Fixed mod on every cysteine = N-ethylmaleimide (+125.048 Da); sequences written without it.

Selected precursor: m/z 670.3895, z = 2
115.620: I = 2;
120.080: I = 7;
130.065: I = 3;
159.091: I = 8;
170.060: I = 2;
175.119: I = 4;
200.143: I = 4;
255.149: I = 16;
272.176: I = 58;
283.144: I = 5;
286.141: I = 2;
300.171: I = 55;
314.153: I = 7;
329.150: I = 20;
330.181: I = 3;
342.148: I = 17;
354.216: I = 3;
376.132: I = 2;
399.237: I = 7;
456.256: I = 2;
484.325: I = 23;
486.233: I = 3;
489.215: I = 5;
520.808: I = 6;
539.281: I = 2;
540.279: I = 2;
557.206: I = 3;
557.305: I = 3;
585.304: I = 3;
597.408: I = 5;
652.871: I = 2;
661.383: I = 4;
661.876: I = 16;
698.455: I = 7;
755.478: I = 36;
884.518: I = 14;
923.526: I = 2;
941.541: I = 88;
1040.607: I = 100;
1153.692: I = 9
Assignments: y1 175.119, y4 484.325, y5 597.408, y6 698.455, y7 755.478, y8 884.518, y9 941.541, y10 1040.607, y10++ 520.808, y11 1153.692, b2 300.171, b3 399.237, b4 456.256, b5 585.304, y9-H2O 923.526, a2 272.176, a5 557.305, parent-H2O++ 661.383, parent-NH3++ 661.876, internal-VGE 286.141, imm W 159.091
Candidate: WLVGEGTIPIVR
Assignment confidence: very high, 99%
Other candidates: none in contention
Modifications: none
Formula: C63H102N16O16
Monoisotopic mass: 1338.7660 Da
Mass error: -1.1 ppm
Intensity explained: 81%
Residues whose order the peaks leave open: P9-V11

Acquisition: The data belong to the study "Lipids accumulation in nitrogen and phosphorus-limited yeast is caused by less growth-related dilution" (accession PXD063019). Organisms in this study: Yarrowia lipolytica and Rhodotorula toruloides. Conditions of this sample: strain: IFO0880; material: cells; method: label-free data-dependent acquisition, Orbitrap Fusion Lumos. Protein digestion was performed with trypsin. Fragmentation was carried out by HCD.